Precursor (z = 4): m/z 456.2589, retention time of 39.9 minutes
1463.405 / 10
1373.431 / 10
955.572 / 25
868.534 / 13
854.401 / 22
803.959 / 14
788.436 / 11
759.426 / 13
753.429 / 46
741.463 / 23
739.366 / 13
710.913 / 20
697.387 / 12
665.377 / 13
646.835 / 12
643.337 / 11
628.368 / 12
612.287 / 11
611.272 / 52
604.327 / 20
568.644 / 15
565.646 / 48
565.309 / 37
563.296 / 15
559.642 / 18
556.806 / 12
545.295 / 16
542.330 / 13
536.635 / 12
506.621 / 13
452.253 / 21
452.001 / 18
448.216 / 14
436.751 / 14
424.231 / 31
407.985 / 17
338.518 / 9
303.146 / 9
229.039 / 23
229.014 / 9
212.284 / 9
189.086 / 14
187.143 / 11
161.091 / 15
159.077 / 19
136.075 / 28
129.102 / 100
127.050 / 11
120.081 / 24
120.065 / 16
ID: KSTLARVIVDKYRDGT [confident, 99%]
Molecular formula: C79H136N24O25
Precursor mass error: -2.4 ppm
Intensity explained: 38%
Cleavages seen: 8 of 15
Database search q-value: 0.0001
From protein: 2',3'-cyclic-nucleotide 3'-phosphodiesterase (CNP, P09543)
Precursor neutral mass: 1821.006 Da
Fragment matches:
mz,ion
120.065,y1
448.216,y4
611.272,y5
739.366,y6
854.401,y7
753.429,y13++
803.959,y14++
565.309,y15+++
542.330,b10++
159.077,y2-H2O
452.001,precursor-NH3++++
563.296,int(DKYR)
136.075,immonium Y
452.253,precursor-NH3++++ 13C
565.646,y15+++ 13C

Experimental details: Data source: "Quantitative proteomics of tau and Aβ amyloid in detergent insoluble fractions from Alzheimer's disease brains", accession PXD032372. Species sampled: Homo sapiens. Proteins were cut into peptides with Lys-N. Mass spectrometer: Orbitrap Eclipse. Fragmentation method: HCD.